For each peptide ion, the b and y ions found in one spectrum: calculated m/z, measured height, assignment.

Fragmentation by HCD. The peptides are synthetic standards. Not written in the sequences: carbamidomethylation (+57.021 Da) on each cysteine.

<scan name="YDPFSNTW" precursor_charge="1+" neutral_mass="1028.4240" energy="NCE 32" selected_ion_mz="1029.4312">
<peak_mz>205.097 279.098 306.145 376.150 420.188 507.220 523.219 610.251 654.288 724.294 751.341 825.341</peak_mz>
<intensity>12.00 25.00 50.00 27.00 8.00 5.00 17.00 31.01 5.00 12.00 100.00 18.01</intensity>
<assignment>"y1" "b2" "y2" "b3" "y3" "y4" "b4" "b5" "y5" "b6" "y6" "b7"</assignment>
</scan>

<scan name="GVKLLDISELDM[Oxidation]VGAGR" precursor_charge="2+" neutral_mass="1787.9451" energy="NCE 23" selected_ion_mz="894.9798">
<peak_mz>360.199 398.276 511.360 626.387 739.471 816.935 1050.488 1163.573 1278.599 1391.683</peak_mz>
<intensity>33.33 66.65 66.65 66.65 66.65 66.65 100.00 66.65 100.00 33.33</intensity>
<assignment>"y4" "b4" "b5" "b6" "b7" "y15(2+)" "y10" "y11" "y12" "y13"</assignment>
</scan>

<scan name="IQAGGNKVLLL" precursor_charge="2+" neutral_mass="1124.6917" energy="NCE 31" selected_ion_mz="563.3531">
<peak_mz>132.102 242.150 245.186 313.187 384.722 441.264 497.806 506.811 585.433 669.368 768.436 813.519 881.520 884.556 994.604 1012.615</peak_mz>
<intensity>22.00 100.00 39.99 15.00 3.00 12.00 32.01 6.00 4.00 10.00 34.01 22.00 50.00 91.02 10.00 7.00</intensity>
<assignment>"y1" "b2" "y2" "b3" "b8(2+)" "b9(2+)" "b10(2+)" "y10(2+)" "y5" "b7" "b8" "y8" "b9" "y9" "b10" "y10"</assignment>
</scan>

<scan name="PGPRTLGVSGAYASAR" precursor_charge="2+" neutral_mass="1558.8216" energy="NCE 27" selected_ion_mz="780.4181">
<peak_mz>175.119 246.156 408.235 461.759 497.277 509.283 578.809 614.328 657.844 703.381 731.892 778.457 782.379 881.448 938.469 993.548 1051.553 1152.601 1156.611 1227.648 1385.717</peak_mz>
<intensity>100.00 13.00 37.99 10.00 40.99 13.00 30.00 27.00 30.00 30.00 33.01 26.00 49.00 15.00 60.99 40.99 30.00 62.01 23.00 24.00 38.99</intensity>
<assignment>"y1" "y2" "b4" "b10(2+)" "b11(2+)" "b5" "b12(2+)" "b13(2+)" "b14(2+)" "y14(2+)" "y15(2+)" "b8" "y8" "y9" "y10" "b11" "y11" "y12" "b12" "b13" "b15"</assignment>
</scan>

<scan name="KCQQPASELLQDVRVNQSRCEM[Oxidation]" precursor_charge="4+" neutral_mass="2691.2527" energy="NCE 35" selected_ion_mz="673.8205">
<peak_mz>166.053 273.129 321.655 357.174 400.690 417.191 521.753 545.250 642.303 647.803 705.317 713.340 769.346 800.372 825.888 882.430 929.415 946.951 990.467 1042.499</peak_mz>
<intensity>100.00 7.70 10.26 12.82 5.13 5.13 7.70 58.99 28.21 69.24 41.04 15.39 92.34 7.70 61.58 23.08 43.61 12.82 23.08 15.39</intensity>
<assignment>"y1" "b4(2+)" "b5(2+)" "b6(2+)" "b7(2+)" "b3" "b9(2+)" "b4" "b5" "y10(2+)" "y11(2+)" "b6" "y12(2+)" "b7" "y13(2+)" "y14(2+)" "b8" "y15(2+)" "y16(2+)" "b9"</assignment>
</scan>

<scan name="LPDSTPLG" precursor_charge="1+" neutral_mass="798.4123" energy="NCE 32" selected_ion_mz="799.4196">
<peak_mz>189.123 211.144 286.176 326.171 387.224 413.203 514.251 611.304 686.336 724.388</peak_mz>
<intensity>6.00 34.01 100.00 29.00 14.00 14.00 47.00 6.00 17.00 8.00</intensity>
<assignment>"y2" "b2" "y3" "b3" "y4" "b4" "b5" "b6" "y7" "b7"</assignment>
</scan>

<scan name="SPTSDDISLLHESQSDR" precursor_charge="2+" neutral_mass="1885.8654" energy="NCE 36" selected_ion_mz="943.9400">
<peak_mz>175.119 185.092 286.140 290.146 373.172 377.178 486.231 488.199 505.237 586.289 592.269 603.226 642.831 700.344 716.310 721.311 757.858 801.374 803.342 858.370 900.424 916.426 971.454 1084.538 1166.569 1171.570 1284.654 1399.681 1514.708 1601.740 1702.788</peak_mz>
<intensity>42.99 36.01 17.00 4.00 4.00 12.00 3.00 14.00 10.00 7.00 60.01 35.01 4.00 4.00 8.00 48.00 2.00 6.00 5.00 100.00 5.00 3.00 62.99 31.01 2.00 100.00 29.00 18.01 14.00 14.00 11.00</intensity>
<assignment>"y1" "b2" "b3" "y2" "b4" "y3" "y8(2+)" "b5" "y4" "y10(2+)" "y5" "b6" "y11(2+)" "y12(2+)" "b7" "y6" "y13(2+)" "y14(2+)" "b8" "y7" "y16(2+)" "b9" "y8" "y9" "b11" "y10" "y11" "y12" "y13" "y14" "y15"</assignment>
</scan>

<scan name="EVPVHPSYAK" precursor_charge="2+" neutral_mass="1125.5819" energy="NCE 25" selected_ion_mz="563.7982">
<peak_mz>147.113 229.118 351.682 449.743 499.277 562.298 565.298 702.357 801.425 898.478</peak_mz>
<intensity>2.00 7.00 4.00 100.00 3.00 2.00 12.00 7.00 2.00 22.00</intensity>
<assignment>"y1" "b2" "y6(2+)" "y8(2+)" "y9(2+)" "b5" "y5" "y6" "y7" "y8"</assignment>
</scan>

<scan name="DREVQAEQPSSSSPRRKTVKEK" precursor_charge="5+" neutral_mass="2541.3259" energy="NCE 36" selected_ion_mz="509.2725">
<peak_mz>147.113 272.135 276.155 314.656 350.175 401.178 414.696 468.276 497.286 500.246 529.637 628.305 639.017 699.342 701.910 745.426 793.952 828.385 857.982</peak_mz>
<intensity>7.00 3.00 2.00 16.00 10.00 11.00 6.00 3.00 11.00 23.00 100.00 14.00 3.00 11.00 3.00 8.00 12.00 7.00 1.00</intensity>
<assignment>"y1" "b2" "y2" "b5(2+)" "b6(2+)" "b3" "b7(2+)" "y12(3+)" "y13(3+)" "b4" "y14(3+)" "b5" "y17(3+)" "b6" "y12(2+)" "y13(2+)" "y14(2+)" "b7" "y15(2+)"</assignment>
</scan>

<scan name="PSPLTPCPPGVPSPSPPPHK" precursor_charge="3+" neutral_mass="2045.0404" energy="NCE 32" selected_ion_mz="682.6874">
<peak_mz>147.113 185.092 282.145 288.169 380.211 381.224 395.229 423.727 472.253 478.277 496.277 575.330 598.825 647.351 662.362 753.360 759.415 775.893 826.417 846.447 943.500 1004.487 1099.589 1103.555 1196.642 1293.695</peak_mz>
<intensity>9.00 35.01 3.00 9.00 45.00 10.00 9.00 6.00 25.00 36.01 27.00 83.98 2.00 42.99 18.99 32.01 43.99 3.00 3.00 18.01 100.00 25.00 4.00 23.00 8.00 9.00</intensity>
<assignment>"y1" "b2" "b3" "y5(2+)" "y7(2+)" "y3" "b4" "y8(2+)" "y9(2+)" "y4" "b5" "y5" "y12(2+)" "y13(2+)" "y6" "b7" "y7" "y15(2+)" "y16(2+)" "y8" "y9" "b10" "y11" "b11" "y12" "y13"</assignment>
</scan>

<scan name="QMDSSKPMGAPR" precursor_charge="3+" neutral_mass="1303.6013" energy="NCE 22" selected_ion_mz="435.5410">
<peak_mz>175.119 260.106 272.172 314.665 343.209 378.713 400.230 422.229 465.745 523.258 531.271 588.779 628.324</peak_mz>
<intensity>1.00 3.00 5.00 39.99 1.00 9.00 22.00 18.01 36.01 100.00 11.00 13.00 28.00</intensity>
<assignment>"y1" "b2" "y2" "y6(2+)" "y3" "y7(2+)" "y4" "y8(2+)" "y9(2+)" "y10(2+)" "y5" "y11(2+)" "y6"</assignment>
</scan>

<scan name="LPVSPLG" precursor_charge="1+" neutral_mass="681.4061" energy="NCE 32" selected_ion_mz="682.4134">
<peak_mz>189.123 211.144 286.176 310.213 373.208 397.245 494.297 569.329 607.381</peak_mz>
<intensity>7.00 68.02 100.00 20.00 81.98 49.00 8.00 31.01 8.00</intensity>
<assignment>"y2" "b2" "y3" "b3" "y4" "b4" "b5" "y6" "b6"</assignment>
</scan>

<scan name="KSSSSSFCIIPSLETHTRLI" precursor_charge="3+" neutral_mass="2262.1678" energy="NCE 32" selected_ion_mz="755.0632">
<peak_mz>132.102 216.134 245.186 320.200 356.169 370.724 390.198 401.287 435.246 436.184 477.230 491.788 492.726 502.335 535.304 564.262 583.830 639.394 640.372 711.331 740.441 869.484 871.361 982.568 984.445 1069.600 1097.530 1166.653 1279.737</peak_mz>
<intensity>2.00 2.00 1.00 4.00 3.00 5.00 2.00 4.00 2.00 15.00 2.00 5.00 3.00 9.00 7.00 8.00 50.98 13.00 8.00 21.00 22.00 17.00 37.99 7.00 45.00 13.00 17.00 100.00 5.00</intensity>
<assignment>"y1" "b2" "y2" "y5(2+)" "b7(2+)" "y6(2+)" "b4" "y3" "y7(2+)" "b8(2+)" "b5" "y8(2+)" "b9(2+)" "y4" "y9(2+)" "b6" "y10(2+)" "y5" "y11(2+)" "b7" "y6" "y7" "b8" "y8" "b9" "y9" "b10" "y10" "y11"</assignment>
</scan>

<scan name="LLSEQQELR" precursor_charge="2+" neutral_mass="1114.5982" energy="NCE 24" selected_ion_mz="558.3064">
<peak_mz>175.119 227.175 288.203 314.207 337.185 417.246 443.250 445.222 501.764 545.304 571.309 673.363 802.405 828.410 889.437 1002.521</peak_mz>
<intensity>4.00 35.01 5.00 5.00 2.00 4.00 2.00 16.00 12.00 9.00 1.00 13.00 9.00 1.00 100.00 6.00</intensity>
<assignment>"y1" "b2" "y2" "b3" "y5(2+)" "y3" "b4" "y7(2+)" "y8(2+)" "y4" "b5" "y5" "y6" "b7" "y7" "y8"</assignment>
</scan>